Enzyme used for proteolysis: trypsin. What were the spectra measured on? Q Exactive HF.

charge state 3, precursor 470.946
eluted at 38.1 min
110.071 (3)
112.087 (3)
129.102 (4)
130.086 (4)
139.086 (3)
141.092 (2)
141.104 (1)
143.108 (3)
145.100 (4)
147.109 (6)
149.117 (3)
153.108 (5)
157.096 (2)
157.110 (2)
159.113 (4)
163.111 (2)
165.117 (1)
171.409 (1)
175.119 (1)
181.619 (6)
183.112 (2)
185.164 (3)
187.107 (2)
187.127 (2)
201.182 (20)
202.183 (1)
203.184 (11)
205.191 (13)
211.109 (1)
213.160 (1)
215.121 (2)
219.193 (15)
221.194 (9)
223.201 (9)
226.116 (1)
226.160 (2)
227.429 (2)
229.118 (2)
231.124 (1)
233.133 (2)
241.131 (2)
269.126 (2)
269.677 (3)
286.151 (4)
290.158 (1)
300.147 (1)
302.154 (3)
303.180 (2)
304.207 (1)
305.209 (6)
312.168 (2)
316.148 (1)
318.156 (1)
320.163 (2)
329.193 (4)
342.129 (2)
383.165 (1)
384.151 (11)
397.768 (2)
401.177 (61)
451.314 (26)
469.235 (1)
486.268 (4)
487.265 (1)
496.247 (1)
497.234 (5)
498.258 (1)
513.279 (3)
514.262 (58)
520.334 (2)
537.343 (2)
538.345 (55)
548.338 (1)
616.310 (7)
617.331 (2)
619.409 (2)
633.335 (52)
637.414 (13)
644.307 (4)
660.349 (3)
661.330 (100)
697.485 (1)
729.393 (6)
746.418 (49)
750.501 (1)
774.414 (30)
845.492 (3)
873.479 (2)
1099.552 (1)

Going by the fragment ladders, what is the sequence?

The neutral mass calculated from the precursor m/z 470.946 and charge 3+ is 1409.816 Da.

y ladder (C-terminus first), start = water + proton (19.018):
y1 451.314: +432.296 = K(+304.21)
y2 538.345: +87.031 = S
y3 637.414: +99.069 = V
y4 750.501: +113.087 = L/I
MH+ minus the last y ion: 660.32 = a gap of unknown composition

For the b series, read from the N-terminus and start from a proton (1.007):
b2 286.151: +285.144 = perhaps E + R, or V + W (order unknown)
b3 401.177: +115.026 = D
b4 514.262: +113.085 = L/I
b5 661.330: +147.068 = F
b6 774.414: +113.084 = L/I
b7 873.479: +99.065 = V
The whole peptide (MH+ - H2O) lies 519.33 above the last b ion, matching perhaps K(+304.21) + S (order unknown)

Partial sequence: [285.144]DLFLVSK[iTRAQ8plex]. Each L may be isoleucine.

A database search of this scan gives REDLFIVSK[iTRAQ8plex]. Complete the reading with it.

- RE: calculated 285.144, observed 285.144
Its calculated mass is 1409.819 Da, and the precursor gives 1409.816.

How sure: confident, 99%
Annotation: R-NH3 immonium (112.087), internal VS-CO (159.113), internal IV-CO (185.164), internal VS (187.107), internal IV (213.160), y1(2+) (226.160), internal DL (229.118), b2-NH3 (269.126), y2(2+) (269.677), b2 (286.151), whole tag (305.209), b3-H2O (383.165), b3-NH3 (384.151), b3 (401.177), y1 (451.314), a4 (486.268), b4-H2O (496.247), b4-NH3 (497.234), b4 (514.262), y2-H2O (520.334), y2 (538.345), y3-H2O (619.409), a5 (633.335), y3 (637.414), b5-NH3 (644.307), b5 (661.330), a6 (746.418), y4 (750.501), b6 (774.414), b7 (873.479)